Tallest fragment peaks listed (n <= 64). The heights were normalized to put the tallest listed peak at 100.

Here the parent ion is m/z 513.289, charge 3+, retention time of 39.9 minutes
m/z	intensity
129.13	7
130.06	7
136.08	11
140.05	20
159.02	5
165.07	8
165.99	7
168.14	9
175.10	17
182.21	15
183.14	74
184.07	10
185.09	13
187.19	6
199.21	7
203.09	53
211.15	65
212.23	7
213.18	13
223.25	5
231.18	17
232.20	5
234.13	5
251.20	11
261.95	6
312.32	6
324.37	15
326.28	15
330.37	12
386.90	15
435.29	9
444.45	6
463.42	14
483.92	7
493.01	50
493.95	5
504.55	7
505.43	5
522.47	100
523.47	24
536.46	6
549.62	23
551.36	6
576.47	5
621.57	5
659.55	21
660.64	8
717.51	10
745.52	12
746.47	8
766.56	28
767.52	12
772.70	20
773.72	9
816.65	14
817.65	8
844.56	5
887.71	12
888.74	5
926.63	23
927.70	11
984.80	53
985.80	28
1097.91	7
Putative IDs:
* TEPILPDIHPLHR (very high)
Chemical formula: C70H112N20O19; Backbone bonds with an ion: 9 of 12; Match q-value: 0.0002; Measured neutral mass: 1536.845 Da
Identified fragments:
129.13	7	n/a
130.06	7	n/a
136.08	11	n/a
140.05	20	n/a
159.02	5	n/a
165.07	8	n/a
165.99	7	n/a
168.14	9	n/a
175.10	17	y1
182.21	15	n/a
183.14	74	n/a
184.07	10	n/a
185.09	13	n/a
187.19	6	n/a
199.21	7	n/a
203.09	53	a2
211.15	65	n/a
212.23	7	n/a
213.18	13	b2-H2O or y3(2+)
223.25	5	n/a
231.18	17	b2
232.20	5	n/a
234.13	5	n/a
251.20	11	n/a
261.95	6	y4(2+)
312.32	6	y2
324.37	15	n/a
326.28	15	b6(2+)
330.37	12	y5(2+)
386.90	15	y6(2+)
435.29	9	n/a
444.45	6	y7(2+)
463.42	14	n/a
483.92	7	y8-H2O(2+)
493.01	50	y8(2+)
493.95	5	n/a
504.55	7	y4-H2O
505.43	5	n/a
522.47	100	y4
523.47	24	y4+i
536.46	6	b5-H2O
549.62	23	y9(2+)
551.36	6	n/a
576.47	5	n/a
621.57	5	n/a
659.55	21	y5
660.64	8	y5+i
717.51	10	n/a
745.52	12	n/a
746.47	8	n/a
766.56	28	b7
767.52	12	b7+i
772.70	20	y6
773.72	9	y6+i
816.65	14	n/a
817.65	8	n/a
844.56	5	n/a
887.71	12	y7
888.74	5	y7+i
926.63	23	n/a
927.70	11	n/a
984.80	53	y8
985.80	28	y8+i
1097.91	7	y9

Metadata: The biological source of the sample is Sus scrofa domesticus. The sample: strain: Yorkshire; material: seminal plasma extracellular vesicles; extract: ultracentrifugation-isolated vesicles, urea lysis, FASP trypsin digest. The proteins had been digested by trypsin. Data were collected with HCD fragmentation on Orbitrap Fusion. Fragment m/z values are accurate only to about 0.5.